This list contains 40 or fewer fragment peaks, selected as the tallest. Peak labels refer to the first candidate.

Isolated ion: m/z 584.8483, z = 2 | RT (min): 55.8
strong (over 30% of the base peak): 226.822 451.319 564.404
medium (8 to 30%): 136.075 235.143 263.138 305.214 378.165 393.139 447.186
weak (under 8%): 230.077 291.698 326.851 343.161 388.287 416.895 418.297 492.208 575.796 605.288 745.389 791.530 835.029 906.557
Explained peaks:
  564.40 y2
  451.32 y1
  136.08 imm. Y
  235.14 a2
  263.14 b2
  305.21 tag ion
  378.17 b3
  393.14 int(YDN)
  906.56 y5
  230.08 int(DN)
  492.21 b4
  343.16 int(DNI)
  791.53 y4
  605.29 b5
Proposed peptides:
1. VYDNILK[+304.2071] 98%
Mods: a TMTpro tag on K7 | Calculated mass: 1167.6824 Da | Precursor mass error: -0.3 ppm | Share of listed intensity explained: 60% | Bonds covered: 5 of 6 | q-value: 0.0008 | Source protein: Leucine dehydrogenase (Bd2028, Q6MLI1) | Organism: Bdellovibrio bacteriovorus | Residues whose order the peaks leave open: V1-Y2

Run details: Proteins were cut into peptides with trypsin. MS instrument: Orbitrap Fusion Lumos.